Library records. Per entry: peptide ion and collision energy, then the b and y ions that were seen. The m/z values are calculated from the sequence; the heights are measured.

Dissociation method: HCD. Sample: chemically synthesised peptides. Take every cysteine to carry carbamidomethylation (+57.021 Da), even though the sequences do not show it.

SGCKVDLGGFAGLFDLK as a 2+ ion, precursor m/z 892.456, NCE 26
145.061 1.0 = b2
147.113 13.0 = y1
260.197 78.0 = y2
305.091 35.0 = b3
375.224 20.0 = y3
433.186 29.0 = b4
522.292 29.0 = y4
532.255 81.0 = b5
575.271 3.0 = b12++
631.814 2.0 = b13++
635.376 7.0 = y5
647.282 50.0 = b6
692.398 28.0 = y6
740.414 30.0 = y14++
760.366 71.0 = b7
762.861 16.0 = b15++
763.435 19.0 = y7
817.387 18.0 = b8
819.403 6.0 = b16++
820.429 23.0 = y15++
848.940 8.0 = y16++
874.409 13.0 = b9
910.503 10.0 = y8
967.525 27.0 = y9
1021.477 14.0 = b10
1024.546 100.0 = y10
1092.514 21.0 = b11
1137.630 41.0 = y11
1149.536 2.0 = b12
1252.657 86.0 = y12
1262.620 13.0 = b13
1351.726 46.0 = y13
1409.688 9.0 = b14
1479.821 7.0 = y14
1524.715 35.0 = b15

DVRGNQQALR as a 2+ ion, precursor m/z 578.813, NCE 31
175.119 8.0 = y1
215.103 1.0 = b2
371.204 2.0 = b3
399.696 1.0 = b7++
435.215 1.0 = b8++
471.765 3.0 = y8++
521.299 100.0 = y9++
786.422 8.0 = y7
798.385 1.0 = b7
869.422 3.0 = b8
982.506 5.0 = b9

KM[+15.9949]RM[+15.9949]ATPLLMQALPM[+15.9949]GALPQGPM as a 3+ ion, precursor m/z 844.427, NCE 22
247.111 30.3 = y2
304.133 21.4 = y3
376.183 3.6 = b6++
529.244 60.7 = y5
603.314 3.6 = b10++
642.328 3.6 = y6
667.343 3.6 = b11++
702.862 7.1 = b12++
713.365 3.6 = y7
759.404 25.0 = b13++
770.387 1.8 = y8
881.448 1.8 = b15++
945.477 12.5 = b17++
1002.019 100.0 = b18++
1014.475 10.7 = y10
1114.575 26.8 = b20++
1143.085 28.6 = b21++

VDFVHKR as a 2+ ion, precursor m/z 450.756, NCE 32
175.119 59.0 = y1
215.103 33.0 = b2
270.174 13.0 = y4++
303.214 30.0 = y2
343.708 74.0 = y5++
362.171 29.0 = b3
401.222 76.0 = y6++
440.273 100.0 = y3
539.341 56.0 = y4
598.298 11.0 = b5
686.410 70.0 = y5
801.437 78.0 = y6

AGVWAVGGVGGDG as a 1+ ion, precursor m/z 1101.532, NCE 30
191.066 7.0 = y2
228.134 11.0 = b3
248.088 3.0 = y3
305.109 19.0 = y4
404.178 12.0 = y5
414.214 40.0 = b4
461.199 9.0 = y6
485.251 100.0 = b5
518.221 33.0 = y7
584.319 35.0 = b6
617.289 26.0 = y8
641.341 19.0 = b7
688.326 5.0 = y9
698.362 33.0 = b8
797.430 16.0 = b9

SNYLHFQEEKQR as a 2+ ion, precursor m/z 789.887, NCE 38
175.119 24.0 = y1
202.082 92.0 = b2
365.146 47.0 = b3
431.272 18.0 = y3
551.275 35.0 = y8++
560.315 14.0 = y4
615.289 10.0 = b5
689.358 22.0 = y5
762.357 6.0 = b6
817.416 41.0 = y6
964.485 100.0 = y7
1101.544 80.0 = y8
1214.628 19.0 = y9

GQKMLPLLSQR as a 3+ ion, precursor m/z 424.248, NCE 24
175.119 6.0 = y1
186.087 3.0 = b2
195.608 2.0 = y3++
252.150 7.0 = y4++
303.178 7.0 = y2
314.182 28.0 = b3
328.183 32.0 = b6++
357.219 27.0 = y6++
384.725 6.0 = b7++
390.210 82.0 = y3
441.267 2.0 = b8++
445.223 7.0 = b4
503.294 100.0 = y4
543.329 5.0 = y9++
558.307 31.0 = b5
616.378 22.0 = y5
655.360 6.0 = b6
713.430 15.0 = y6
768.444 28.0 = b7

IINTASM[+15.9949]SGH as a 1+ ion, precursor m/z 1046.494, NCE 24
156.077 4.0 = y1
300.130 15.0 = y3
447.166 38.0 = y4
513.303 12.0 = b5
534.198 100.0 = y5
600.335 8.0 = b6
605.235 36.0 = y6
706.282 28.0 = y7
747.371 20.0 = b7
820.325 60.0 = y8
834.403 21.0 = b8
891.424 35.0 = b9
933.409 8.0 = y9

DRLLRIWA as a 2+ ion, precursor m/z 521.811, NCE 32
272.135 5.0 = b2
276.134 9.0 = y2
327.706 12.0 = b5++
384.248 2.0 = b6++
385.219 1.0 = b3
464.298 100.0 = y7++
477.288 8.0 = b7++
498.303 2.0 = b4
545.319 4.0 = y4
658.404 9.0 = y5
771.488 19.0 = y6

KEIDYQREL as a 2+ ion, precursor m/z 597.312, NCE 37
132.102 12.0 = y1
258.145 7.0 = b2
531.764 2.0 = b8++
545.304 4.0 = y4
708.367 8.0 = y5
777.378 5.0 = b6
823.394 10.0 = y6
936.479 79.0 = y7
1065.521 100.0 = y8

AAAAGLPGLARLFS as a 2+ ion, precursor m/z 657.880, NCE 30
143.081 4.0 = b2
214.119 11.0 = b3
285.156 4.0 = b4
342.177 16.0 = b5
430.753 11.0 = y8++
455.261 15.0 = b6
487.295 1.0 = y9++
522.303 1.0 = y4
593.341 3.0 = y5
763.446 3.0 = y7
860.499 100.0 = y8
973.583 3.0 = y9
1030.604 11.0 = y10
1101.641 3.0 = y11
1172.679 1.0 = y12

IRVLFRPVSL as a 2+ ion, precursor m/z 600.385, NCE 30
132.102 1.0 = y1
219.134 8.0 = y2
270.192 7.0 = b2
369.261 1.0 = b3
393.261 12.0 = b6++
415.255 7.0 = y4
482.345 2.0 = b4
491.321 3.0 = b8++
534.837 5.0 = b9++
543.843 100.0 = y9++
571.356 4.0 = y5
629.413 2.0 = b5
718.425 6.0 = y6
785.514 3.0 = b6
831.509 8.0 = y7
930.577 20.0 = y8

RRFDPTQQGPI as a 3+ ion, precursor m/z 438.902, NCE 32
132.102 2.0 = y1
229.155 61.0 = y2
286.176 8.0 = y3
288.156 69.0 = b4++
313.210 6.0 = b2
336.682 2.0 = b5++
387.206 26.0 = b6++
451.236 74.0 = b7++
515.265 38.0 = b8++
543.776 100.0 = b9++
575.305 47.0 = b4
901.464 4.0 = b7